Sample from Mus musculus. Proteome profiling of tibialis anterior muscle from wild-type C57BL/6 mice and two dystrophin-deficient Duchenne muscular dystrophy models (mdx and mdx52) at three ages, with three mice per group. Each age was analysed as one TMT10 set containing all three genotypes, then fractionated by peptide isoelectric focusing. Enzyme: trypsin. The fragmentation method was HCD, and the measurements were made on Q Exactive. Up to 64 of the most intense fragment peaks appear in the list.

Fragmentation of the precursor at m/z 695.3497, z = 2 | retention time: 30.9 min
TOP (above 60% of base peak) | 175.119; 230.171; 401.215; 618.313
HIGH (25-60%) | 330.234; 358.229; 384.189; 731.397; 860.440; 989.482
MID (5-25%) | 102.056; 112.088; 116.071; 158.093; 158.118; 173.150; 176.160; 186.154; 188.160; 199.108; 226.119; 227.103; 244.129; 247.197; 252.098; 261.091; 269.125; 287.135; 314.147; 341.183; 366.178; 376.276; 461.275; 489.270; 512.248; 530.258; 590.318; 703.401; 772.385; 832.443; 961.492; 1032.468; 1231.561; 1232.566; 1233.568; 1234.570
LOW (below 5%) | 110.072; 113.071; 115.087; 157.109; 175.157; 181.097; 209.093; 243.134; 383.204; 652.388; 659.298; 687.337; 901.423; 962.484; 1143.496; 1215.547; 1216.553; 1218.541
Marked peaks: {"102.056": "E immonium", "112.088": "R-NH3 immonium", "157.109": "y1-H2O", "158.093": "y1-NH3", "175.119": "y1", "199.108": "internal-EP-CO", "209.093": "internal-EP-H2O", "227.103": "internal-EP", "230.171": "tag ion", "243.134": "internal-EI", "261.091": "internal-ME", "287.135": "y2-NH3", "330.234": "a1", "358.229": "b1", "383.204": "y3-H2O", "384.189": "y3-NH3", "401.215": "y3", "461.275": "a2", "489.270": "b2", "512.248": "y4-H2O", "530.258": "y4", "590.318": "a3", "618.313": "b3", "659.298": "y5", "703.401": "a4", "731.397": "b4", "772.385": "y6", "832.443": "a5", "860.440": "b5", "901.423": "y7", "961.492": "a6", "989.482": "b6", "1032.468": "y8"}
Assignment: (tmt)-QMEIEEPER - confident
Modified residues: a TMT 6/10/11-plex tag on the N-terminus
Formula: C55[13C]4H97N14[15N]O21S
Calculated monoisotopic mass: 1388.6809 Da
Precursor mass error: +2.9 ppm
Share of listed intensity explained: 78%
Cleavages seen: 7 of 8
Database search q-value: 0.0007
From protein: Sodium channel protein type 4 subunit alpha (Scn4a, Q9ER60)
Species: Mus musculus
Measured neutral mass: 1388.685 Da
Order not fixed by the main ion series: P7-E8